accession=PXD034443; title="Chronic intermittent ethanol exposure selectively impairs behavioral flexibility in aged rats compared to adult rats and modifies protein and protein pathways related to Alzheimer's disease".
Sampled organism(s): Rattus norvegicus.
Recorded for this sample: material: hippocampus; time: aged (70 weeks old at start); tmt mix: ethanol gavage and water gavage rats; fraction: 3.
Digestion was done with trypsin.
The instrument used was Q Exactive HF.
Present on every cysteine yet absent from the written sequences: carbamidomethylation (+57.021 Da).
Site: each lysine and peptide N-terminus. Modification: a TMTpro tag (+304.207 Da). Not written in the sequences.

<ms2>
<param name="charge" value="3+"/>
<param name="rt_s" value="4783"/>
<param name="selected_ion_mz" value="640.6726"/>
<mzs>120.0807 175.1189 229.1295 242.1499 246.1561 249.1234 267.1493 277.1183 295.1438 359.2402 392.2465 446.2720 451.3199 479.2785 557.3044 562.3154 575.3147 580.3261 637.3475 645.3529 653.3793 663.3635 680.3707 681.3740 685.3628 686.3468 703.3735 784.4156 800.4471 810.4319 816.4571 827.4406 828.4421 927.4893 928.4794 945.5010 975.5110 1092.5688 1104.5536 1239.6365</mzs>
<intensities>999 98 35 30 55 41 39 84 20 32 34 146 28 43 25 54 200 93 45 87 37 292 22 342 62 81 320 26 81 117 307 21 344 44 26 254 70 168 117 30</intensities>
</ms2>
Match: SSTTFFELQESIAR (firm)
Modifications: only the fixed ones | Mass error: -0.1 ppm | Matched intensity: 95% | Backbone bonds with an ion: 13 of 13 | Organism: Rattus norvegicus | Neutral mass: 1918.996 Da
Fragment annotation:
120.0807 → immonium F
175.1189 → y1
229.1295 → y2-NH3
242.1499 → internal LQ
246.1561 → y2
249.1234 → internal TF
267.1493 → internal FF-CO
277.1183 → internal FE
295.1438 → internal FF
359.2402 → y3
392.2465 → b1
446.2720 → y4
479.2785 → b2
557.3044 → y5-H2O
562.3154 → b3-H2O
575.3147 → y5
580.3261 → b3
653.3793 → a4
663.3635 → b4-H2O
681.3740 → b4
685.3628 → y6-H2O
686.3468 → y6-NH3
703.3735 → y6
800.4471 → a5
810.4319 → b5-H2O
816.4571 → y7
828.4421 → b5
927.4893 → y8-H2O
928.4794 → y8-NH3
945.5010 → y8
975.5110 → b6
1092.5688 → y9
1104.5536 → b7
1239.6365 → y10